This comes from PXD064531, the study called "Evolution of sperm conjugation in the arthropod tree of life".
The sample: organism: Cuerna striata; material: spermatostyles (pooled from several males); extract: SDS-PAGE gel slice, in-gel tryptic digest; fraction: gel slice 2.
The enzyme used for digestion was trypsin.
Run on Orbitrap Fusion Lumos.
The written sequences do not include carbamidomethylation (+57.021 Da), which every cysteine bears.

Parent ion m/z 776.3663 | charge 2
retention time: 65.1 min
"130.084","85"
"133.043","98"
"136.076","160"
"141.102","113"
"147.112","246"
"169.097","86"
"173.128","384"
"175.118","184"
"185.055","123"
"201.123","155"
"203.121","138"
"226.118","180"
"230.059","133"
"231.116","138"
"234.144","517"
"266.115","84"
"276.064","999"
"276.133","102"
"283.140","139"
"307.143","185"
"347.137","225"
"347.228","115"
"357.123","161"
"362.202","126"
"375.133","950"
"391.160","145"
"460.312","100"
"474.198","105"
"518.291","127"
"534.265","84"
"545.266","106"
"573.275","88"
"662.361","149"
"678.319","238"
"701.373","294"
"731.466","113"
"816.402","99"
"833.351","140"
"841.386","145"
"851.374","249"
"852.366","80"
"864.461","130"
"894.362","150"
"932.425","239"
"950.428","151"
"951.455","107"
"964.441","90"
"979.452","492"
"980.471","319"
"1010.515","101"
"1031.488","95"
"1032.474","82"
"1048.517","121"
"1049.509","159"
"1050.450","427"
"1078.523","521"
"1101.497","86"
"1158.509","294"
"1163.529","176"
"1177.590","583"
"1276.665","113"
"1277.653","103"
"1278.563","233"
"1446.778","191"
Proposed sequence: CDVVVYDRPWDK
Confidence: near certain, 99%
Could also be: nothing close
Modifications: only the fixed ones
Theoretical neutral mass: 1550.7188 Da
Precursor mass error: -0.5 ppm
Intensity explained: 44%
Bond coverage: 8 of 11
Observed mass: 1550.718 Da
Residues whose order the peaks leave open: C1-D2, P9-D11
Annotated peaks:
y1-NH3 130.084
a1 133.043
immonium Y 136.076
y1 147.112
b2 276.064
a3 347.137
b3-H2O 357.123
b3 375.133
b4 474.198
internal VYDR 534.265
y4 545.266
b5 573.275
y5 701.373
y6 816.402
b7-H2O 833.351
b7 851.374
y7 979.452
y8 1078.523
y9 1177.590
y10 1276.665